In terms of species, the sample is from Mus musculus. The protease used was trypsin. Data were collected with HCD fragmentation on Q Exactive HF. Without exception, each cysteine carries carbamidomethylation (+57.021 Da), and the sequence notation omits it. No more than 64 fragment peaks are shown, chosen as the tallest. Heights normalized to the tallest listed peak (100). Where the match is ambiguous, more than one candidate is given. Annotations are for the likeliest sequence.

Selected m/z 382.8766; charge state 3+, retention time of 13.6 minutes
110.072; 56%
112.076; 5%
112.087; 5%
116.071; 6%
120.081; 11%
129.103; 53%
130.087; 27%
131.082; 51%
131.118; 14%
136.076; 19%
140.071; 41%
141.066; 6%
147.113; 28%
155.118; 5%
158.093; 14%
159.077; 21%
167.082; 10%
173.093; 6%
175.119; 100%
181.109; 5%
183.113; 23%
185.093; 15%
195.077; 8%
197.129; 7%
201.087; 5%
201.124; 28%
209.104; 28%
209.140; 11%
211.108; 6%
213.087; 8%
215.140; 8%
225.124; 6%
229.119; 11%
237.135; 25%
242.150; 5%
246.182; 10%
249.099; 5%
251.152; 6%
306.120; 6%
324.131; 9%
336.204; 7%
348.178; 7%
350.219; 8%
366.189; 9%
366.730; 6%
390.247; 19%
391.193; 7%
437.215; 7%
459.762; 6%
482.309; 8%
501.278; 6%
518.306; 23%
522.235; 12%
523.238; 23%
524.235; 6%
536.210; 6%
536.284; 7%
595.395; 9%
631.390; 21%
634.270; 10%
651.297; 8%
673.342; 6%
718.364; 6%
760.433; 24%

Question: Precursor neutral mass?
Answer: 1145.608 Da, the result of (m/z minus 1.00728) times 3.

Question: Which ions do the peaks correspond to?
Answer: 175.12 [y1]; 390.25 [y3]; 518.31 [y4]; 631.39 [y5]; 760.43 [y6]; 159.08 [b2]; 158.09 [y1-17]; 501.28 [y4-17]; 141.07 [b2-18]; 131.08 [a2]; 112.09 [imm. R-17]

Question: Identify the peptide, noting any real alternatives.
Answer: SAEVELQSKR, very high

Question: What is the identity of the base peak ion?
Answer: The signal at m/z 175.119 corresponds to y1, namely the last residue (R), charge 1+.

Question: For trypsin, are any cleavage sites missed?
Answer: Yes, 1; the enzyme did not cut after K9.

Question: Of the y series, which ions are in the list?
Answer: y1, y3, y4, y5 and y6.